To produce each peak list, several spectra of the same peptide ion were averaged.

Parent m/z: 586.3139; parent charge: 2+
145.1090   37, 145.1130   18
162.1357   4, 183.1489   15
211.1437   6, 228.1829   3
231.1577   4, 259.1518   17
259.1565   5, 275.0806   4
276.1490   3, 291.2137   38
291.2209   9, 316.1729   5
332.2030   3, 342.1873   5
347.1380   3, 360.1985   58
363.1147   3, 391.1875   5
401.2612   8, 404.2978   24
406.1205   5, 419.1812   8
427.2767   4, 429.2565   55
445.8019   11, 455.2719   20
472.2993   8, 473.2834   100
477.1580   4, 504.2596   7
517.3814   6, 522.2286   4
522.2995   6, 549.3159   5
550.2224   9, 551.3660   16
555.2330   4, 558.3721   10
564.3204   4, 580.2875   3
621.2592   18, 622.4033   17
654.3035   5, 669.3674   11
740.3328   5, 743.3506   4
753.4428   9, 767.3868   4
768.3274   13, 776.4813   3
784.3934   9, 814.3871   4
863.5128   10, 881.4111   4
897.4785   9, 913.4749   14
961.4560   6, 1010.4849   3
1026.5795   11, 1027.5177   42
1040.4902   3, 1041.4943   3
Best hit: [+144.1021]-NC[+57.0215]MAFIK[+144.1021]
Confidence in the match: high, 99%
Modified residues: an iTRAQ 4-plex tag on the N-terminus, carbamidomethylation on C2 and an iTRAQ 4-plex tag on K7; Elemental formula: C46[13C]6H86N12[15N]2O12S2
Peak assignments: {"intact tag": 145.1090, "a1": 231.1577, "b1": 259.1518, "y1": 291.2137, "int. C[+57.0215]MA": 363.1147, "a2": 391.1875, "y2": 404.2978, "b2": 419.1812, "a3": 522.2286, "b3": 550.2224, "y3": 551.3660, "b4": 621.2592, "y4": 622.4033, "a5": 740.3328, "y5": 753.4428, "b5": 768.3274, "b6": 881.4111, "y6": 913.4749}

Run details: The sample was obtained from Plasmodium falciparum. MS2 fragmentation method: HCD.